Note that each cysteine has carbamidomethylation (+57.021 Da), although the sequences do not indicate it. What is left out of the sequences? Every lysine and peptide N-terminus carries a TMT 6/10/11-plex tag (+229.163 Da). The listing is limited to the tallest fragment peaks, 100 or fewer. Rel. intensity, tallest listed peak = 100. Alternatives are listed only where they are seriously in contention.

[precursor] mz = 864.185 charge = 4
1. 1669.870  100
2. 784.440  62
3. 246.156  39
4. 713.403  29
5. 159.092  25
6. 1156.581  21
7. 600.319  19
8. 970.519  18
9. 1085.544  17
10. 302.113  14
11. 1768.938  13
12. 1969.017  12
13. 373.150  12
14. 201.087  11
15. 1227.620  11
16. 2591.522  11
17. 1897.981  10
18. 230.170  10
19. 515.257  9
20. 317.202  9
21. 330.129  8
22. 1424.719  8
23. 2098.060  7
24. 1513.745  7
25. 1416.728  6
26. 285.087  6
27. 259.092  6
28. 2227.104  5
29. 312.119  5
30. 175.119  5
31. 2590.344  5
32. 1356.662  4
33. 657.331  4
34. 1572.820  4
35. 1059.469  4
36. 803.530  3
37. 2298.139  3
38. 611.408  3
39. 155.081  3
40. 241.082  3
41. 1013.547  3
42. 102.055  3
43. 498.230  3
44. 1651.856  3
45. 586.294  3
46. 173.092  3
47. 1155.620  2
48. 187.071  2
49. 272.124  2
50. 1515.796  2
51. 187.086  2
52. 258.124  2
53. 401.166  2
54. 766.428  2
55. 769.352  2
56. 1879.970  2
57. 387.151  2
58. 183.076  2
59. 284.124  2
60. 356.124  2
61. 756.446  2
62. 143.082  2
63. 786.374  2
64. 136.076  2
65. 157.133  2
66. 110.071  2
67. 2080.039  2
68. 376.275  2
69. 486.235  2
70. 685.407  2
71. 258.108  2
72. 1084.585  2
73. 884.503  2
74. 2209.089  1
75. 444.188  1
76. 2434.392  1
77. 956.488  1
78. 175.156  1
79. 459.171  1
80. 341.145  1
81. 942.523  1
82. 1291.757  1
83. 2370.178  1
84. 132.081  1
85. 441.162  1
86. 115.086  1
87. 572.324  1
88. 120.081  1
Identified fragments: 175.119 -> y1 +R; 246.156 -> y2 +A; 515.257 -> y5 +PGD; 586.294 -> y6 +A; 657.331 -> y7 +A; 786.374 -> y8 +E; 1059.469 -> y11 +GSE; 1416.728 -> y12 +K; 1515.796 -> y13 +V; 1572.820 -> y14 +G; 1669.870 -> y15 +P; 1768.938 -> y16 +V; 1897.981 -> y17 +E; 1969.017 -> y18 +A; 2098.060 -> y19 +E; 2227.104 -> y20 +E; 2298.139 -> y21 +A; 317.202 -> b1 +S; 600.319 -> b4 +PGE; 713.403 -> b5 +L; 784.440 -> b6 +A; 970.519 -> b7 +W; 1085.544 -> b8 +D; 1156.581 -> b9 +A; 1227.620 -> b10 +A; 1356.662 -> b11 +E; 498.230 -> y5-17; 769.352 -> y8-17; 1651.856 -> y15-18; 1879.970 -> y17-18; 2080.039 -> y19-18; 2209.089 -> y20-18; 766.428 -> b6-18; 572.324 -> a4; 685.407 -> a5; 756.446 -> a6; 942.523 -> a7; 115.086 -> int(AA-28); 143.082 -> int(AA); 155.081 -> int(PG); 173.092 -> int(AE-28); 183.076 -> int(AE-18); 187.071 -> int(GE); 201.087 -> int(AE); 241.082 -> int(EE-18); 258.108 -> int(DAA); 258.124 -> int(AW); 259.092 -> int(EE); 272.124 -> int(AAE); 284.124 -> int(PGE); 302.113 -> int(WD); 312.119 -> int(AEE-18); 330.129 -> int(AEE); 341.145 -> int(APGD); 373.150 -> int(AWD); 387.151 -> int(DAAE); 401.166 -> int(AAEE); 444.188 -> int(AWDA); 459.171 -> int(EEAE); 486.235 -> int(LAWD); 611.408 -> int(PGVK); 102.055 -> immonium E; 159.092 -> immonium W; 230.170 -> tag ion
Candidate: SPGELAWDAAEEAEVPGVKGSEEAAPGDAR (99%)
Mods: only the fixed ones
Molecular formula: C143[13C]8H235N37[15N]2O53
Calculated monoisotopic mass: 3452.7102 Da
Share of listed intensity explained: 89%
Bond coverage: 23 of 29
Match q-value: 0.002
Observed mass: 3452.711 Da
Residues whose order the peaks leave open: P2-E4, G20-E22, P26-D28

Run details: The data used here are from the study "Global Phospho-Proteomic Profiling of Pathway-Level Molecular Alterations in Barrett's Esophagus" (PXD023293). Biological source: Homo sapiens. Sample details: material: esophageal biopsy; multiplexed: Barrett's esophagus, paired adjacent normal and non-Barrett's control biopsies. Digestion of the proteins employed trypsin. MS used: Q Exactive HF-X. Fragment peaks have been charge-reduced to 1+ wherever their charge could be determined.